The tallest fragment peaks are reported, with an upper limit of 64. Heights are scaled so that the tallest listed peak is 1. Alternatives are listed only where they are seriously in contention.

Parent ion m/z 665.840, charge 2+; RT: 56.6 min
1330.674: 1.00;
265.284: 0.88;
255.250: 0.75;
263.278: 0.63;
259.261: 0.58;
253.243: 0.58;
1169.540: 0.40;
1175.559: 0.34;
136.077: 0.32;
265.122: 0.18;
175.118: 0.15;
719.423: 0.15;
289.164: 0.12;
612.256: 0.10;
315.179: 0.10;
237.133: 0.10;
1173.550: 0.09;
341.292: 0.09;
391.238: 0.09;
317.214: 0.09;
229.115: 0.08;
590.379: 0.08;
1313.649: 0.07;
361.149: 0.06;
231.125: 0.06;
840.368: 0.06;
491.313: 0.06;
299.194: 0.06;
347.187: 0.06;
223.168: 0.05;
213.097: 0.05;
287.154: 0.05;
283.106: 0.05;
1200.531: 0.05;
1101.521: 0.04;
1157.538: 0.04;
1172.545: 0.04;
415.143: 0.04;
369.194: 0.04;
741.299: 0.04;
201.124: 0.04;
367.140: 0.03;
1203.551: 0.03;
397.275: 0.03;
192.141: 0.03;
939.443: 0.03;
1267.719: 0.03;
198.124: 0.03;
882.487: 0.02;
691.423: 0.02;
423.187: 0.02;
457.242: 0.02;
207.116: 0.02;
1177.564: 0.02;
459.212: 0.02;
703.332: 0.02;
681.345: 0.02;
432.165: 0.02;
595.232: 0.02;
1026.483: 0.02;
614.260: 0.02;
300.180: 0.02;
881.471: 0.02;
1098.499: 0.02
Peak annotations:
ion	m/z
y1 +R	175.118
y2 +N	289.164
y4 +YC[+57.0215]	612.256
y5 +E	741.299
y6 +V	840.368
y7 +V	939.443
b2 +[+304.2071]-SV	491.313
b3 +V	590.379
b4 +E	719.423
b5 +Y	882.487
y3-NH3	432.165
y4-NH3	595.232
prec	1330.674
imm Y	136.077
Match: [+304.2071]-SVVEYC[+57.0215]NR (0.90)
Modifications: a TMTpro tag on the N-terminus and carbamidomethylation on C6; Calculated monoisotopic mass: 1329.6672 Da; Intensity explained: 26%; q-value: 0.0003; Precursor neutral mass: 1329.665 Da

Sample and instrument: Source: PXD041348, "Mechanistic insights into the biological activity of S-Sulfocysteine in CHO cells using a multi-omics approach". Taxon: Cricetulus griseus. Proteins were proteolysed with trypsin. Instrument used: timsTOF Pro.